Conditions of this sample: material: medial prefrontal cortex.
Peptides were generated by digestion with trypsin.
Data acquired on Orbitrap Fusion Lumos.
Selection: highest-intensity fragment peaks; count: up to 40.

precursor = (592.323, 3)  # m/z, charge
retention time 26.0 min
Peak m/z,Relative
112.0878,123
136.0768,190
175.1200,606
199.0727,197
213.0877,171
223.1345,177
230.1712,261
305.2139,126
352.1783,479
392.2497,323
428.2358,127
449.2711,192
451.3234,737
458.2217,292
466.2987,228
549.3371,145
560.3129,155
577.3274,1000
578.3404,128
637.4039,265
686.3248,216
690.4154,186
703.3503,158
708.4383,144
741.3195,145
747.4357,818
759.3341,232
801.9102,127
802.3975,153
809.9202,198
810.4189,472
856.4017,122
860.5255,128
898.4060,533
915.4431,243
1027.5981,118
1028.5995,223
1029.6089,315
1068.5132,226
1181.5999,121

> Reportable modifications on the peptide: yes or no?
Yes; a TMTpro tag on the N-terminus.

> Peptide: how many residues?
A total of 13 residues.

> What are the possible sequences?
(tmtpro)-SGQLGLPDEENRR (90%)

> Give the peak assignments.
[(577.3274, "b3"), (747.4357, "b5"), (175.1200, "y1"), (898.4060, "y7-NH3"), (352.1783, "y5^2+"), (392.2497, "b1"), (458.2217, "y7^2+"), (915.4431, "y7"), (1068.5132, "y9-NH3"), (686.3248, "y5-NH3"), (449.2711, "b2"), (690.4154, "b4"), (223.1345, "y3^2+"), (213.0877, "int(PD)"), (703.3503, "y5"), (560.3129, "b3-NH3"), (741.3195, "int(PDEENR)"), (549.3371, "a3"), (860.5255, "b6"), (428.2358, "y3-NH3"), (305.2139, "cleaved tag"), (112.0878, "immonium R-NH3"), (1181.5999, "y10-NH3")]